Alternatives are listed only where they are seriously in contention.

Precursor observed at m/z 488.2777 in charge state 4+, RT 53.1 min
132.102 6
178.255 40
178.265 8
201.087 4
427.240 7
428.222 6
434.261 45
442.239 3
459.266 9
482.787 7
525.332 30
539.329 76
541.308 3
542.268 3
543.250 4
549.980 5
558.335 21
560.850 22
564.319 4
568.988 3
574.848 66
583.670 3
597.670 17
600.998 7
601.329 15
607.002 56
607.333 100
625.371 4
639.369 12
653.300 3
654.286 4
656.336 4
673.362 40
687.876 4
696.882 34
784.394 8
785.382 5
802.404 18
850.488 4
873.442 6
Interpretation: ELRQRLAPLAEDVRGNL, very high, 99%
Modified residues: none
Formula: C83H144N28O26
Calculated mass: 1949.0807 Da
Mass error: +0.5 ppm
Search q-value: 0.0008
Precursor neutral mass: 1949.082 Da
Residues whose order the peaks leave open: E1-A7
Assigned peaks:
132.102 y1
201.087 int AE
427.240 int VRGN
428.222 y8-H2O++
434.261 b7++
442.239 y4-NH3
459.266 y4
482.787 b8++
539.329 b9++
541.308 y5-NH3
549.980 b14+++
558.335 y5
568.988 b15+++
574.848 b10++
607.002 b16+++
607.333 b16+++ M+1
639.369 b11++
656.336 y6-NH3
673.362 y6
687.876 b12-H2O++
696.882 b12++
784.394 y7-H2O
785.382 y7-NH3
802.404 y7
850.488 b7-NH3
873.442 y8

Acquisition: Species sampled: Homo sapiens. Recorded for this sample: material: brain tumor tissue; clinical group: medulloblastoma; extract: HLA class II immunoprecipitation (Tü39 and L243). These are peptides measured without any protease digest. Recorded with HCD fragmentation (instrument: Orbitrap Fusion Lumos).